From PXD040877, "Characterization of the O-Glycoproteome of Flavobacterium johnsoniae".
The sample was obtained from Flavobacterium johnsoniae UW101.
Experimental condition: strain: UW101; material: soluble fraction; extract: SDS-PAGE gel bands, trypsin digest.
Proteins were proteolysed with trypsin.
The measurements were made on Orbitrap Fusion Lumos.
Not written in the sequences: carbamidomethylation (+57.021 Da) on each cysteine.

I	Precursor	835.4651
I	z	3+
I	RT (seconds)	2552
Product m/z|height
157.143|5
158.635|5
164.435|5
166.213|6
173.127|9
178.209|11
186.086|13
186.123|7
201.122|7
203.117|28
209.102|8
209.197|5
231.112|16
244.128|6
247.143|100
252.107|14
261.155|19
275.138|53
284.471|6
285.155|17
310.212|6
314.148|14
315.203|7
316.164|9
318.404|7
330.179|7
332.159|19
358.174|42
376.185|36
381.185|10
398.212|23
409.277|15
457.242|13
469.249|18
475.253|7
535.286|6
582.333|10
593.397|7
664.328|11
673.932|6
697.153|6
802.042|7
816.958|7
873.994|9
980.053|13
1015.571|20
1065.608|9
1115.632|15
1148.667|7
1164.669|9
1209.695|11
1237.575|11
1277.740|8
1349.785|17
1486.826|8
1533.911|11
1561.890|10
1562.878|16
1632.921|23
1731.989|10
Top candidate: (+26)-TFTVANVIQEVQRPTLVLAHNK
Confidence: tentative, 40%
Matched peaks: 173.127 = TV-CO internal, 186.086 = AN internal, 201.122 = TV internal, 209.102 = AH internal, 244.128 = y2-NH3, 247.143 = a2, 252.107 = HN internal, 261.155 = y2, 275.138 = b2, 285.155 = VAN internal, 358.174 = b3-H2O, 376.185 = b3, 381.185 = y3-NH3, 398.212 = y3, 457.242 = b4-H2O, 469.249 = y4, 475.253 = b4, 582.333 = y5, 816.958 = y14(2+), 980.053 = y17(2+), 1015.571 = y18(2+), 1115.632 = y20(2+), 1632.921 = y14